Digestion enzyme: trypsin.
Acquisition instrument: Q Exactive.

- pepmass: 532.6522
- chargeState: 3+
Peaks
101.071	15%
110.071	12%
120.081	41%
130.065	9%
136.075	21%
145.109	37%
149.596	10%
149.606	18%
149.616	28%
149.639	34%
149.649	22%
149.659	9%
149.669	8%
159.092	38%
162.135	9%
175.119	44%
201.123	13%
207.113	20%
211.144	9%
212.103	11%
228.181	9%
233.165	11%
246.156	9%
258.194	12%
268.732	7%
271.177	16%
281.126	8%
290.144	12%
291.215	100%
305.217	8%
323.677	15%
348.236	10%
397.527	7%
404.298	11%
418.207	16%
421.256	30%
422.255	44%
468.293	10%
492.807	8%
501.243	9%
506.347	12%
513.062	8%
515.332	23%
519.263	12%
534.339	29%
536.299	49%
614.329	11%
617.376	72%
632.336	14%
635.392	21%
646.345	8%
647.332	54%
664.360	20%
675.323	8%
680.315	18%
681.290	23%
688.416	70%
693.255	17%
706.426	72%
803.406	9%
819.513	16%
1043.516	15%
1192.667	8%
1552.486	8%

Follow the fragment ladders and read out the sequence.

Neutral mass 1594.935 Da (precursor m/z 532.6522, 3+).

The y series is read from the C-terminus and starts from water plus a proton (19.018):
y1 291.215: +272.197 = K(+144.10)
y2 422.255: +131.040 = M
y3 536.299: +114.044 = N
y4 664.360: +128.061 = Q
Step from the last y ion to MH+: 931.58 = residues not identified by this step

b fragments, read from the N-terminus, starting with one proton (1.007):
b1 258.194: +257.187 = L/I with the terminal +144.10
b2 421.256: +163.062 = Y
b3 534.339: +113.083 = L/I
b4 635.392: +101.053 = T
b5 706.426: +71.034 = A
b6 819.513: +113.087 = L/I

The complement of y 664.360 lies 113.08 from b 819.513: L/I

The spectrum is assigned to [iTRAQ4plex]-LYLTALIQNMK[iTRAQ4plex], calculated mass 1594.936 Da. Telling L from I takes more than these masses.

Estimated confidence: almost certain
Peaks accounted for:
ion	m/z
imm Q	101.071
imm Y	136.075
intact tag	145.109
b1	258.194
y1	291.215
b2	421.256
y2	422.255
a3	506.347
b3	534.339
y3	536.299
b4-H2O	617.376
b4	635.392
y4-H2O	646.345
y4-NH3	647.332
y4	664.360
b5-H2O	688.416
b5	706.426
b6	819.513